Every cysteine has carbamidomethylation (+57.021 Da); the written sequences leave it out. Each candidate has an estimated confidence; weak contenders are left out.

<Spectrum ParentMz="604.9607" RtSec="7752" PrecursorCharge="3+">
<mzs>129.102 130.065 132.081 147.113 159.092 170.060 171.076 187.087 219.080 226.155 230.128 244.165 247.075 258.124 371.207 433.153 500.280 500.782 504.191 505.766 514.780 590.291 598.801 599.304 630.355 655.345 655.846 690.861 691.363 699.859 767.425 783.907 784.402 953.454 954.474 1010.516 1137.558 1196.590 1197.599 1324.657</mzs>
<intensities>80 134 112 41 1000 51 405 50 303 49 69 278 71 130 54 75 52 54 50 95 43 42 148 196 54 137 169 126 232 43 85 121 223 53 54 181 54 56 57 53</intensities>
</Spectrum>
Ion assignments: 147.113 y(1)+; 244.165 y(2)+; 630.355 y(5)+; 1010.516 y(8)+; 505.766 y(8)++; 1196.590 y(9)+; 598.801 y(9)++; 655.345 y(10)++; 690.861 y(11)++; 783.907 y(12)++; 247.075 b(2)+; 433.153 b(3)+; 504.191 b(4)+; 129.102 y(1)-H2O+; 226.155 y(2)-H2O+; 590.291 y(9)-NH3++; 219.080 a(2)+; 230.128 int WA-CO; 258.124 int WA; 371.207 int WAL; 159.092 immonium W; 599.304 y(9)++ isotope; 655.846 y(10)++ isotope; 784.402 y(12)++ isotope; 1197.599 y(9)+ isotope
Hits:
  DMWALWGWHRTEPK (99%)
Modified residues: none; Elemental formula: C85H117N23O20S; Theoretical neutral mass: 1811.8566 Da; Precursor error: +2.0 ppm; Bond coverage: 8 of 13; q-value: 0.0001; Precursor neutral mass: 1811.860 Da; Stretches of unproven order: D1-M2, G7-H9, R10-E12

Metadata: The study covers Leishmania tarentolae and Trypanosoma cruzi cruzi. Proteins were digested with trypsin. Note that the instrument was Q Exactive.